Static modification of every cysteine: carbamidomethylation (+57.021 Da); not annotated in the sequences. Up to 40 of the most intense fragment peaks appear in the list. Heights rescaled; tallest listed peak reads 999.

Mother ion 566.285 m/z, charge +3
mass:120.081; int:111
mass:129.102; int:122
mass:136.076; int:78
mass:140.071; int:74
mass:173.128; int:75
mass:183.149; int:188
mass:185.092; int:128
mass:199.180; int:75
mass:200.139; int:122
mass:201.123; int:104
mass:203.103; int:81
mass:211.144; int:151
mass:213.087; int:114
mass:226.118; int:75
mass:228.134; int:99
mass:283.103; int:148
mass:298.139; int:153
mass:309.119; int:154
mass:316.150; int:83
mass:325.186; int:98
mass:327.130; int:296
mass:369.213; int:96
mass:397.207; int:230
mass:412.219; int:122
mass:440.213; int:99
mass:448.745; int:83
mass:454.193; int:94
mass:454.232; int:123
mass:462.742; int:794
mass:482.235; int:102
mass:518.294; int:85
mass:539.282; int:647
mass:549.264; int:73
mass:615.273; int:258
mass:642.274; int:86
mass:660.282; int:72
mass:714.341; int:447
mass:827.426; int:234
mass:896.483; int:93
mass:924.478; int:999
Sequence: ETNLDSLPLVDTHS(fo)K
Confidence: less likely, 25%
Runners-up: ETNLDSLPLVDT(fo)HSK - less likely, 15%
The fragments leave the site open.
Measured neutral mass: 1695.833 Da
Annotation (top candidate):
615.273 y5
714.341 y6
827.426 y7
924.478 y8
462.742 y8++
660.282 b6
129.102 y1-H2O
482.235 y4-H2O
454.232 y8-NH3++
213.087 b2-H2O
327.130 b3-H2O
440.213 b4-H2O
642.274 b6-H2O
203.103 a2
173.128 int SL-CO
183.149 int LP-CO
200.139 int NL-CO
201.123 int SL
211.144 int LP
228.134 int NL
298.139 int LDS-H2O
316.150 int LDS

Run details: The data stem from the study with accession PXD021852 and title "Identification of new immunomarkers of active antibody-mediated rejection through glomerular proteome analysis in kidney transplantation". Organism: Homo sapiens. Sample details: material: laser-microdissected glomeruli from FFPE kidney allograft biopsy. The digestion used trypsin. The instrument used was Orbitrap Fusion Lumos.